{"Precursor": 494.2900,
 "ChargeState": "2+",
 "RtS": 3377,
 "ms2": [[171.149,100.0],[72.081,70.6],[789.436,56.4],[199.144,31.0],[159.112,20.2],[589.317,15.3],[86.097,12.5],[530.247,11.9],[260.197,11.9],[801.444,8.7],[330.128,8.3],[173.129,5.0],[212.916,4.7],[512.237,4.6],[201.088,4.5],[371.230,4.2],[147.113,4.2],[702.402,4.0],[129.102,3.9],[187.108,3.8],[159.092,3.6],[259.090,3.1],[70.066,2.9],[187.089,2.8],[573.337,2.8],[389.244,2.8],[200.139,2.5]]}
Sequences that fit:
1. VVSLAEEIK [very strong, 99%]
Formula: C44H78N10O15; Theoretical neutral mass: 986.5648 Da; Bonds covered: 6 of 8; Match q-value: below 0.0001; Source protein: DUF305 domain-containing protein (F6W70_12905, A0AAD3X2I6); Residues: 85-93; Order not fixed by the main ion series: A5-E6
Labelled peaks: a2 at 171.149; Imm-V at 72.081; y7 at 789.436; b2 at 199.144; int(VS-CO) at 159.112; y5 at 589.317; Imm-L/I at 86.097; y2 at 260.197; int(AEE) at 330.128; int(AE) at 201.088; y3-H2O at 371.230; y1 at 147.113; y6 at 702.402; y1-H2O at 129.102; int(VS) at 187.108; y3 at 389.244

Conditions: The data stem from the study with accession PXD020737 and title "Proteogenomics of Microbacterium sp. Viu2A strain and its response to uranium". The sample derives from Microbacterium sp. Sample conditions: strain: Viu2A. Proteins were digested with trypsin. Which instrument? Q Exactive HF.